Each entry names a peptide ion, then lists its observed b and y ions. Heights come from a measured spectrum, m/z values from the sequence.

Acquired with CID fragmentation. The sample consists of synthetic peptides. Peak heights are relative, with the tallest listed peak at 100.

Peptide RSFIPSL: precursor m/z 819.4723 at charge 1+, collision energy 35
1) 244.140 | 6 = b2
2) 316.187 | 77 = y3
3) 391.209 | 42 = b3
4) 429.271 | 13 = y4
5) 504.293 | 100 = b4
6) 576.339 | 4 = y5
7) 601.346 | 15 = b5
8) 663.371 | 3 = y6
9) 688.378 | 90 = b6

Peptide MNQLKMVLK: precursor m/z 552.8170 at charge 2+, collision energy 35
1) 260.197 | 42 = y2
2) 359.265 | 5 = y3
3) 374.149 | 3 = b3
4) 423.222 | 5 = b7++
5) 479.764 | 5 = b8++
6) 487.233 | 8 = b4
7) 490.306 | 18 = y4
8) 615.328 | 8 = b5
9) 618.401 | 1 = y5
10) 731.485 | 2 = y6
11) 746.369 | 5 = b6
12) 845.437 | 100 = b7
13) 958.521 | 21 = b8
14) 973.586 | 7 = y8

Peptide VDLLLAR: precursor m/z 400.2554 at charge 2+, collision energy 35
1) 175.119 | 8 = y1
2) 215.103 | 47 = b2
3) 246.156 | 26 = y2
4) 293.208 | 12 = y5++
5) 328.187 | 33 = b3
6) 350.721 | 6 = y6++
7) 359.240 | 93 = y3
8) 441.271 | 26 = b4
9) 472.324 | 59 = y4
10) 554.355 | 13 = b5
11) 585.408 | 100 = y5
12) 625.392 | 5 = b6
13) 700.435 | 14 = y6

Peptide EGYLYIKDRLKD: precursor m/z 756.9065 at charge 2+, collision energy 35
1) 262.140 | 2 = y2
2) 350.135 | 6 = b3
3) 375.224 | 2 = y3
4) 444.269 | 2 = y7++
5) 463.219 | 3 = b4
6) 491.748 | 1 = b8++
7) 525.801 | 3 = y8++
8) 531.325 | 16 = y4
9) 569.798 | 2 = b9++
10) 582.343 | 7 = y9++
11) 626.282 | 16 = b5
12) 646.352 | 10 = y5
13) 663.874 | 3 = y10++
14) 690.388 | 100 = b11++
15) 692.385 | 18 = y11++
16) 739.366 | 58 = b6
17) 774.447 | 13 = y6
18) 887.531 | 13 = y7
19) 982.488 | 11 = b8
20) 1050.594 | 12 = y8
21) 1138.589 | 2 = b9
22) 1163.678 | 2 = y9
23) 1251.673 | 5 = b10

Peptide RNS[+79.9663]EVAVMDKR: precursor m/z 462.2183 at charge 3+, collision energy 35
1) 136.079 | 6 = b2++
2) 152.111 | 17 = y2++
3) 175.119 | 36 = y1
4) 209.624 | 2 = y3++
5) 219.578 | 3 = b3++
6) 271.151 | 18 = b2
7) 275.144 | 30 = y4++
8) 284.100 | 5 = b4++
9) 303.214 | 94 = y2
10) 324.679 | 61 = y5++
11) 333.634 | 7 = b5++
12) 360.197 | 89 = y6++
13) 369.153 | 49 = b6++
14) 409.731 | 38 = y7++
15) 418.241 | 63 = y3
16) 438.150 | 8 = b3
17) 474.253 | 15 = y8++
18) 484.207 | 4 = b8++
19) 541.720 | 16 = b9++
20) 549.281 | 100 = y4
21) 557.752 | 18 = y9++
22) 567.192 | 31 = b4
23) 605.768 | 9 = b10++
24) 614.773 | 58 = y10++
25) 648.350 | 88 = y5
26) 666.261 | 64 = b5
27) 719.387 | 25 = y6
28) 737.298 | 67 = b6
29) 818.455 | 2 = y7
30) 836.366 | 22 = b7
31) 967.407 | 1 = b8
32) 1082.434 | 21 = b9

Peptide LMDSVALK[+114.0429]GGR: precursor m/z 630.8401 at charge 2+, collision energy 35
1) 232.140 | 3 = y2
2) 245.132 | 5 = b2
3) 289.162 | 41 = y3
4) 358.214 | 1 = y6++
5) 360.159 | 12 = b3
6) 407.748 | 2 = y7++
7) 447.191 | 6 = b4
8) 451.264 | 4 = y8++
9) 486.763 | 1 = b8++
10) 508.778 | 27 = y9++
11) 531.300 | 51 = y4
12) 543.784 | 2 = b10++
13) 546.259 | 15 = b5
14) 574.298 | 18 = y10++
15) 617.296 | 11 = b6
16) 644.384 | 41 = y5
17) 715.421 | 100 = y6
18) 730.380 | 12 = b7
19) 814.489 | 13 = y7
20) 901.521 | 14 = y8
21) 972.518 | 37 = b8
22) 1016.548 | 27 = y9
23) 1029.540 | 4 = b9
24) 1086.561 | 4 = b10

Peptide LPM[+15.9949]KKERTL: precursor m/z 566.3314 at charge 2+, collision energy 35
1) 211.144 | 2 = b2
2) 323.698 | 1 = y5++
3) 358.180 | 2 = b3
4) 372.210 | 1 = b6++
5) 387.745 | 2 = y6++
6) 389.251 | 9 = y3
7) 450.260 | 10 = b7++
8) 461.263 | 48 = y7++
9) 486.274 | 17 = b4
10) 500.784 | 7 = b8++
11) 509.789 | 100 = y8++
12) 518.293 | 17 = y4
13) 614.369 | 1 = b5
14) 646.388 | 20 = y5
15) 743.412 | 2 = b6
16) 774.483 | 21 = y6
17) 921.519 | 8 = y7
18) 1018.571 | 1 = y8

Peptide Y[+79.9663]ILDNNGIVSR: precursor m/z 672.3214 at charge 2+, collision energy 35
1) 262.151 | 46 = y2
2) 357.121 | 50 = b2
3) 361.219 | 70 = y3
4) 470.205 | 24 = b3
5) 474.303 | 7 = y4
6) 494.265 | 21 = y9++
7) 531.325 | 23 = y5
8) 550.807 | 9 = y10++
9) 585.232 | 12 = b4
10) 645.368 | 25 = y6
11) 699.275 | 9 = b5
12) 759.411 | 31 = y7
13) 813.318 | 12 = b6
14) 870.339 | 6 = b7
15) 874.438 | 96 = y8
16) 983.423 | 42 = b8
17) 987.522 | 100 = y9
18) 1082.492 | 43 = b9
19) 1169.524 | 7 = b10

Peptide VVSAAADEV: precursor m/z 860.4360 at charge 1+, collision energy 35
1) 428.250 | 5 = b5
2) 499.287 | 7 = b6
3) 504.230 | 3 = y5
4) 575.267 | 3 = y6
5) 614.314 | 16 = b7
6) 662.299 | 11 = y7
7) 743.357 | 100 = b8
8) 761.368 | 9 = y8